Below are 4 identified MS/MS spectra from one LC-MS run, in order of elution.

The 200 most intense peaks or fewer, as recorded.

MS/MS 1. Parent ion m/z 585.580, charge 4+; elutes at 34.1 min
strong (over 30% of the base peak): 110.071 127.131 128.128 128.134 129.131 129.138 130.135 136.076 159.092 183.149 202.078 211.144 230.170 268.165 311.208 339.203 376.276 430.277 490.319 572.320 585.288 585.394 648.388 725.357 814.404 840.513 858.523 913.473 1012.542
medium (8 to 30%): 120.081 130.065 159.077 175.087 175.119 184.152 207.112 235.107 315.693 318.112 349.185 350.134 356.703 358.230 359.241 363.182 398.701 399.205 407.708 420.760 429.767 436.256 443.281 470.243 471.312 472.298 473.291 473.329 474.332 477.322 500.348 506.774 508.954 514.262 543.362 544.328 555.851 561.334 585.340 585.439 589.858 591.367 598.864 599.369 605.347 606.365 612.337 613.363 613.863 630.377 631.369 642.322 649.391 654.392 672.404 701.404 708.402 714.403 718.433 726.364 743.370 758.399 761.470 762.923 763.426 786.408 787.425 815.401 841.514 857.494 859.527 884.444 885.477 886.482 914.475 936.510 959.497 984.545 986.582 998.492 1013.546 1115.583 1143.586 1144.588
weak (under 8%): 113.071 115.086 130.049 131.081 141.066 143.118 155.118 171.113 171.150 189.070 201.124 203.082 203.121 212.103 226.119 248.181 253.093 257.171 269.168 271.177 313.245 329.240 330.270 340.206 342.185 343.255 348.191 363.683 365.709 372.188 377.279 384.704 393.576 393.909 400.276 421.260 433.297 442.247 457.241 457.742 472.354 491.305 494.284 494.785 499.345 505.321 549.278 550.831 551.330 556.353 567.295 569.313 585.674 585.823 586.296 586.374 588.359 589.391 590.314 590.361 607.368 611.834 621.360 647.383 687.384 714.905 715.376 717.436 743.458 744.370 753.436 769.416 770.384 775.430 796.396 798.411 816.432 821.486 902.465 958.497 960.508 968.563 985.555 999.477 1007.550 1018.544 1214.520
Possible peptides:
  RLEDAGTAVVMPLGAPIGTNK(tmt) (99%)
Intensity explained: 57% | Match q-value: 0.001 | Order not fixed by the main ion series: R1-D4, A5-G6, P12-L13, G14-A15
Assigned peaks: 376.276: y1; 490.319: y2; 591.367: y3; 648.388: y4; 761.470: y5; 858.523: y6; 429.767: y6++; 986.582: y8; 598.864: y10++; 514.262: b4; 642.322: b6; 743.370: b7; 372.188: b7++; 814.404: b8; 407.708: b8++; 913.473: b9; 457.241: b9++; 1012.542: b10; 506.774: b10++; 1143.586: b11; 473.291: y2-NH3; 630.377: y4-H2O; 315.693: y4-H2O++; 743.458: y5-H2O; 840.513: y6-H2O; 420.760: y6-H2O++; 589.858: y10-H2O++; 725.357: b7-H2O; 363.182: b7-H2O++; 796.396: b8-H2O; 398.701: b8-H2O++; 715.376: a7; 786.408: a8; 885.477: a9; 984.545: a10; 1115.583: a11; 131.081: GT-CO internal; 141.066: GT-H2O internal; 143.118: AV-CO internal; 159.077: GT internal; 171.113: AV internal; 183.149: PL-CO internal; 211.144: PL internal; 226.119: GAP internal; 268.165: PLG internal; 339.203: PLGA internal; 342.185: MPL internal; 399.205: MPLG internal; 436.256: PLGAP internal; 230.170: tag ion; 127.131: reporter ion; 128.128: reporter ion; 128.134: reporter ion; 129.131: reporter ion; 129.138: reporter ion; 130.135: reporter ion; 184.152: PL-CO internal isotope; 269.168: PLG internal isotope; 340.206: PLGA internal isotope; 363.683: b7-H2O++ isotope; 377.279: y1 isotope; 421.260: y6-H2O++ isotope; 457.742: b9++ isotope; 590.361: y10-H2O++ isotope; 599.369: y10++ isotope; 649.391: y4 isotope; 726.364: b7-H2O isotope; 744.370: b7 isotope; 815.401: b8 isotope; 841.514: y6-H2O isotope; 859.527: y6 isotope; 886.482: a9 isotope; 914.475: b9 isotope; 985.555: a10 isotope; 1013.546: b10 isotope; 1144.588: b11 isotope

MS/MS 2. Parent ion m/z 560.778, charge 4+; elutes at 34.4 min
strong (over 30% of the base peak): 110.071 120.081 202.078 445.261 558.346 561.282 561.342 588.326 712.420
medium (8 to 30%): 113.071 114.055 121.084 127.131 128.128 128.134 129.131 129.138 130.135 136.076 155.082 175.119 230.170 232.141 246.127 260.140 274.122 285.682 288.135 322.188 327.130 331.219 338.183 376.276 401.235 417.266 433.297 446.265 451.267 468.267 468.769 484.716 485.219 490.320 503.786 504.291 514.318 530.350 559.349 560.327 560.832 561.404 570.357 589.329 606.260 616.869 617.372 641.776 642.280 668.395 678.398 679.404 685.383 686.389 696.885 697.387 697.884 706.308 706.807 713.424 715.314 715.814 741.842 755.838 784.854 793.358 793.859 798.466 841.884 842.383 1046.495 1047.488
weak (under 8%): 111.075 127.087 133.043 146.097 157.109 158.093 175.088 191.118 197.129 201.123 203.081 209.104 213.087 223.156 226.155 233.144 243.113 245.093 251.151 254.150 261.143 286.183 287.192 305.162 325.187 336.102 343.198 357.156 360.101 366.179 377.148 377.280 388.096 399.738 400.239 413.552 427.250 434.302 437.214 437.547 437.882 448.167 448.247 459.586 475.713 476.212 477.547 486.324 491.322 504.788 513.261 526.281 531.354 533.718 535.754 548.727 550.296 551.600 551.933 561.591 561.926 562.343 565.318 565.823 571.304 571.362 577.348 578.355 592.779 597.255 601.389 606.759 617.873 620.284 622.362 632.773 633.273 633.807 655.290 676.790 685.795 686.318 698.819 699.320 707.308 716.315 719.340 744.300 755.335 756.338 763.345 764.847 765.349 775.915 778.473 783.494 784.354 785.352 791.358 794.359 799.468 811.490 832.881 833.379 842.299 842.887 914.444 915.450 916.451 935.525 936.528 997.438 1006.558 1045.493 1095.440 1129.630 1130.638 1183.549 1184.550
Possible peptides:
  (tmt)-TNLPGVFAAGDVQDHIYR plus a calcium ion in place of two protons (+37.947 Da), site not determined (90%)
Assigned peaks: 175.119: y1; 338.183: y2; 451.267: y3; 588.326: y4; 484.716: y7++; 606.260: y10++; 641.776: y11++; 715.314: y12++; 764.847: y13++; 793.358: y14++; 841.884: y15++; 331.219: b1; 445.261: b2; 558.346: b3; 712.420: b5; 811.490: b6; 157.109: y1-H2O; 158.093: y1-NH3; 571.304: y4-NH3; 475.713: y7-H2O++; 533.718: y8-NH3++; 597.255: y10-H2O++; 632.773: y11-H2O++; 706.308: y12-H2O++; 755.838: y13-H2O++; 784.354: y14-H2O++; 832.881: y15-H2O++; 833.379: y15-NH3++; 427.250: b2-H2O; 417.266: a2; 530.350: a3; 783.494: a6; 127.087: PG-CO internal; 155.082: PG internal; 223.156: HI-CO internal; 251.151: HI internal; 254.150: PGV internal; 325.187: NLP internal; 110.071: imm(H); 120.081: imm(F); 136.076: imm(Y); 230.170: tag ion; 127.131: reporter ion; 128.128: reporter ion; 128.134: reporter ion; 129.131: reporter ion; 129.138: reporter ion; 130.135: reporter ion; 111.075: imm(H) isotope; 121.084: imm(F) isotope; 446.265: b2 isotope; 476.212: y7-H2O++ isotope; 485.219: y7++ isotope; 531.354: a3 isotope; 559.349: b3 isotope; 589.329: y4 isotope; 606.759: y10++ isotope; 633.273: y11-H2O++ isotope; 642.280: y11++ isotope; 706.807: y12-H2O++ isotope; 707.308: y12-H2O++ 2nd isotope; 713.424: b5 isotope; 715.814: y12++ isotope; 716.315: y12++ 2nd isotope; 756.338: y13-H2O++ isotope; 765.349: y13++ isotope; 784.854: y14-H2O++ isotope; 785.352: y14-H2O++ 2nd isotope; 793.859: y14++ isotope; 794.359: y14++ 2nd isotope; 842.383: y15++ isotope; 842.887: y15++ 2nd isotope

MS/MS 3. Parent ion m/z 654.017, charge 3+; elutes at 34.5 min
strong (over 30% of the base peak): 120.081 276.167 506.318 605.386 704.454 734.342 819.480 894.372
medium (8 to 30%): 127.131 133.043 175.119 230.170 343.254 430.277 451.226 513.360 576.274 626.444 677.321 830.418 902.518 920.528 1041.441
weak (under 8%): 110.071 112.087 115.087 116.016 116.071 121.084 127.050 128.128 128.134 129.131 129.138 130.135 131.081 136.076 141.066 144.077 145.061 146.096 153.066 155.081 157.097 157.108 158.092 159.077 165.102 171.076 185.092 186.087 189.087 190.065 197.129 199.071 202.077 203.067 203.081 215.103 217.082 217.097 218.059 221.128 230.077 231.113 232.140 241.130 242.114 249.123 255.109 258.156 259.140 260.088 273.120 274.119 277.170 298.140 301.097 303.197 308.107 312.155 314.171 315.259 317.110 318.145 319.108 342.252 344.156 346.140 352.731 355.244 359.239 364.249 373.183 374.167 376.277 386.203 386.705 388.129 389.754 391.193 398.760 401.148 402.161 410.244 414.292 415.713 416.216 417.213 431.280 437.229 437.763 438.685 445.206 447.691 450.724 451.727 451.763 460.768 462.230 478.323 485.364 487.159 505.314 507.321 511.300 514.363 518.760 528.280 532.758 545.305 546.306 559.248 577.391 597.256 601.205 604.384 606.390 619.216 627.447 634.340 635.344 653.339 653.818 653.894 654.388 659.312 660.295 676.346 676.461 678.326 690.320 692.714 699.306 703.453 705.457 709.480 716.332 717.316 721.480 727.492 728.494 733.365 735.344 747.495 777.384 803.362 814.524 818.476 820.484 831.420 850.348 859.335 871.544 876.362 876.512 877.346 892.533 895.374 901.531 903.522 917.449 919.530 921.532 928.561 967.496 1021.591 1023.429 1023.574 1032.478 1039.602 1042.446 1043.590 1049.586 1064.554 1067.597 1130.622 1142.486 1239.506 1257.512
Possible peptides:
  (tmt)-IAVLTSGGDSPGMN(deam)AALR (90%)
Intensity explained: 18% | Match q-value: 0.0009 | Order not fixed by the main ion series: A16-L17
Assigned peaks: 175.119: y1; 359.239: y3; 430.277: y4; 545.305: y5; 676.346: y6; 733.365: y7; 830.418: y8; 415.713: y8++; 917.449: y9; 1032.478: y10; 343.254: b1; 414.292: b2; 513.360: b3; 626.444: b4; 727.492: b5; 814.524: b6; 871.544: b7; 928.561: b8; 1043.590: b9; 1130.622: b10; 157.108: y1-H2O; 158.092: y1-NH3; 528.280: y5-NH3; 659.312: y6-NH3; 709.480: b5-H2O; 315.259: a1; 485.364: a3; 112.087: imm(R-NH3); 230.170: tag ion; 127.131: reporter ion; 128.128: reporter ion; 128.134: reporter ion; 129.131: reporter ion; 129.138: reporter ion; 130.135: reporter ion; 416.216: y8++ isotope; 431.280: y4 isotope; 514.363: b3 isotope; 546.306: y5 isotope; 627.447: b4 isotope; 728.494: b5 isotope; 831.420: y8 isotope

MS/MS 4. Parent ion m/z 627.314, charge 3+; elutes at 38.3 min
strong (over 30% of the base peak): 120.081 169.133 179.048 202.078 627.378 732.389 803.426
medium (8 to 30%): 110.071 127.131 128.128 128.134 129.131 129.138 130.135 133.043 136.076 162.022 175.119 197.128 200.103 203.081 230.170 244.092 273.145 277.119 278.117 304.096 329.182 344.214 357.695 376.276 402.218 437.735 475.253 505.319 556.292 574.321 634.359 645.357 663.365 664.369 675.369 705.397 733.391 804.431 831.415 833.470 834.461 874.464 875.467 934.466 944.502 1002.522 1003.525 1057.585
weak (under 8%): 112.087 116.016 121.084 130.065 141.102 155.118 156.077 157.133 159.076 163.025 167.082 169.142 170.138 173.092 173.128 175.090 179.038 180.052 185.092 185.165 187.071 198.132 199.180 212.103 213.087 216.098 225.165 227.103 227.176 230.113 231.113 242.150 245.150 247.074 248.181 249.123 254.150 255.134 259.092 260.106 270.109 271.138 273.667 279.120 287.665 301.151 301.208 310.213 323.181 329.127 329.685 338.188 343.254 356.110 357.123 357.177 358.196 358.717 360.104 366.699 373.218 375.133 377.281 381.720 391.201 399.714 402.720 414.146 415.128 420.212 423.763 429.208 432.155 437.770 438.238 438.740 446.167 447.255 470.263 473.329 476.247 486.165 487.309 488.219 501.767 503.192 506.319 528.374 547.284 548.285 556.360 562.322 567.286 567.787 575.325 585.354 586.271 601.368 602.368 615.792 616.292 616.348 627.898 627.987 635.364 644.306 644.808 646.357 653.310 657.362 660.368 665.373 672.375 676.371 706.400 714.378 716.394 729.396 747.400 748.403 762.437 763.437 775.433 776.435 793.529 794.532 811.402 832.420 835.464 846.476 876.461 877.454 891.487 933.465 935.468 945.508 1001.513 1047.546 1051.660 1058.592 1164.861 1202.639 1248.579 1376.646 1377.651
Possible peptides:
  (tmt)-NMVTGAAQMDGAILVC(cam) (99%)
Intensity explained: 42% | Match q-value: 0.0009 | Specificity: one end was not made by the enzyme | Order not fixed by the main ion series: M9-D10, G11-A12
Assigned peaks: 179.048: y1; 278.117: y2; 391.201: y3; 344.214: b1; 475.253: b2; 574.321: b3; 675.369: b4; 732.389: b5; 803.426: b6; 874.464: b7; 1002.522: b8; 1248.579: b10; 1376.646: b12; 260.106: y2-H2O; 657.362: b4-H2O; 714.378: b5-H2O; 447.255: a2; 775.433: a6; 200.103: GAA internal; 212.103: TGA-H2O internal; 230.113: TGA internal; 242.150: GAI internal; 244.092: DGA internal; 271.138: AAQ internal; 301.151: TGAA internal; 304.096: MDG internal; 329.182: VTGA internal; 357.177: DGAI internal; 375.133: QMD internal; 432.155: QMDG internal; 446.167: AQMD internal; 133.043: imm(C(cam)); 230.170: tag ion; 127.131: reporter ion; 128.128: reporter ion; 128.134: reporter ion; 129.131: reporter ion; 129.138: reporter ion; 130.135: reporter ion; 180.052: y1 isotope; 279.120: y2 isotope; 575.325: b3 isotope; 676.371: b4 isotope; 733.391: b5 isotope; 776.435: a6 isotope; 804.431: b6 isotope; 875.467: b7 isotope; 1003.525: b8 isotope; 1377.651: b12 isotope

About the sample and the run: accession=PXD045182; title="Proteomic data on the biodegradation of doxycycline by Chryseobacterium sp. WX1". This one is from Chryseobacterium sp. P567. Digest: trypsin. MS/MS on Orbitrap Exploris 480, fragmentation by HCD.